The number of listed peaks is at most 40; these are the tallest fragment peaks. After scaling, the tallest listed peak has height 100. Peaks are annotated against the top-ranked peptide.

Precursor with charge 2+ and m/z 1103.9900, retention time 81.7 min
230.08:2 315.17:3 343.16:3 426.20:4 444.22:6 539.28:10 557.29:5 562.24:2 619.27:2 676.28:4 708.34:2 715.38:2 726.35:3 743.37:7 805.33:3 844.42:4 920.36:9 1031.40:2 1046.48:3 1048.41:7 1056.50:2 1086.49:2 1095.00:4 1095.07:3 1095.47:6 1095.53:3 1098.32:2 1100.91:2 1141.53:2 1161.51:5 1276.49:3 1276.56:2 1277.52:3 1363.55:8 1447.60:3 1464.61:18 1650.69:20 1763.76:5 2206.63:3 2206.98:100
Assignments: y5 at 562.24 | y6 at 619.27 | y8 at 805.33 | y9 at 920.36 | y10 at 1048.41 | y11 at 1161.51 | y13 at 1363.55 | y14 at 1464.61 | y15 at 1650.69 | y16 at 1763.76 | b2 at 230.08 | b3 at 343.16 | b4 at 444.22 | b5 at 557.29 | b6 at 743.37 | b7 at 844.42 | b9 at 1046.48 | y10-NH3 at 1031.40 | y14-NH3 at 1447.60 | b4-H2O at 426.20 | b5-H2O at 539.28 | b6-NH3 at 726.35 | b10-H2O at 1141.53 | a3 at 315.17 | a6 at 715.38 | precursor-H2O^2 at 1095.00 | precursor-NH3^2 at 1095.47 | precursor at 2206.98
Best match: DNLTLWTSDLQDEGGDDQGK
ID confidence: 99%
Close rivals: nothing close
Formula: C91H139N25O39 | Mass error: -0.3 ppm | Explained intensity: 89% | Cleavages seen: 12 of 19 | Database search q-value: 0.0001

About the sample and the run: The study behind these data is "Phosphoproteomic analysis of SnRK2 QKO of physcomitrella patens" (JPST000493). The sample: organism: Physcomitrella patens. Enzymatic digestion was performed using trypsin. Spectra were acquired on TripleTOF 5600.